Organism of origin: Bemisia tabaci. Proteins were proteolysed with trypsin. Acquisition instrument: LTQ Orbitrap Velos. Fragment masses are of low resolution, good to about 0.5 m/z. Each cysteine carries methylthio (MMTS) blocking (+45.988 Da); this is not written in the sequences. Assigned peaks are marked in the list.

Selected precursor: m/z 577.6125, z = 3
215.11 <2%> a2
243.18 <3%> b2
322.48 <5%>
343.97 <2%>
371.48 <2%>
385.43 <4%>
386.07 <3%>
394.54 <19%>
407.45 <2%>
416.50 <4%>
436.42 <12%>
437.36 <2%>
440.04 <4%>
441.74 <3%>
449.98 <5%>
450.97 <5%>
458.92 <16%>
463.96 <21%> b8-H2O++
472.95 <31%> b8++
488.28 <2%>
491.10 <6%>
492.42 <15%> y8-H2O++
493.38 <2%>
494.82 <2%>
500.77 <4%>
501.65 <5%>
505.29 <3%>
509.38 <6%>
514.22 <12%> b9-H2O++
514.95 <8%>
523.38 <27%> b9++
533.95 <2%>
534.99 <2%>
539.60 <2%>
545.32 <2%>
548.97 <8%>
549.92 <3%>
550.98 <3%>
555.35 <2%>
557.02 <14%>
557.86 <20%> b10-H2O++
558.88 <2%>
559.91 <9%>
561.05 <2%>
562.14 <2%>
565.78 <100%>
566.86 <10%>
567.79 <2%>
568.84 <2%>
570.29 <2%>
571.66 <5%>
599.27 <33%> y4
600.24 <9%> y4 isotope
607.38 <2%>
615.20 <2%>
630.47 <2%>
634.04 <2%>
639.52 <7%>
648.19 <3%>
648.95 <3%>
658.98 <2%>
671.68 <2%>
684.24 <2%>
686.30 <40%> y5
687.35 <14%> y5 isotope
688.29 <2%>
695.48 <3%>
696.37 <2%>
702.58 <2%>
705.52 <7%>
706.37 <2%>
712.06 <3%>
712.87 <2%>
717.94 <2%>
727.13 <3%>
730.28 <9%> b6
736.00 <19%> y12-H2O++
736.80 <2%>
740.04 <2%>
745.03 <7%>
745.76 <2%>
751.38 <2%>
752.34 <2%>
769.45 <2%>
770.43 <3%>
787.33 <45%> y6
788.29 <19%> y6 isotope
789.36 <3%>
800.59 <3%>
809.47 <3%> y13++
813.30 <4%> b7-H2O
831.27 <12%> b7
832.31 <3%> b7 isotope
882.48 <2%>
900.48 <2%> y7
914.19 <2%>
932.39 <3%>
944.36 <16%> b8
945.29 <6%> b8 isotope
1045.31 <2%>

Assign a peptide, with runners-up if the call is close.
1) IEKEDDTLTSYNFR (high)